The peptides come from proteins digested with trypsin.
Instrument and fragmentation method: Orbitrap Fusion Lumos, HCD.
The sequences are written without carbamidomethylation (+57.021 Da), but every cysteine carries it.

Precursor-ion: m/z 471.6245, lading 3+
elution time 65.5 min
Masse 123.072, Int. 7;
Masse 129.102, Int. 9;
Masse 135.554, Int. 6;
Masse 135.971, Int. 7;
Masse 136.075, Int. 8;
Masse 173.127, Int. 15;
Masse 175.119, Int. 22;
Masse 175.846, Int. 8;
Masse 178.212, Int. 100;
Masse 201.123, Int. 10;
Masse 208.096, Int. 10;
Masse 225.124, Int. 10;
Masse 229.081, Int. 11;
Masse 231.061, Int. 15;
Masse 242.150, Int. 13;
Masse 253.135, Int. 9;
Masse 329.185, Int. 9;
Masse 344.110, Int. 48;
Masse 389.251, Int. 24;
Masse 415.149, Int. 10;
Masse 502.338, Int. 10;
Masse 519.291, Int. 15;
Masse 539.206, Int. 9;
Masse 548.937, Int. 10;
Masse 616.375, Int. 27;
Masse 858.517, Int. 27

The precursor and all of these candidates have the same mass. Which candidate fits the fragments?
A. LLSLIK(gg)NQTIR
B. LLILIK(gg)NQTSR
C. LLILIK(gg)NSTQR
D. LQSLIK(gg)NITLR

Result: D, LQSLIK(gg)NITLR.

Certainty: firm
Annotated peaks: 175.119 y(1), 225.124 b(2)-NH3, 242.150 b(2), 329.185 b(3), 389.251 y(3), 502.338 y(4), 616.375 y(5), 858.517 y(6)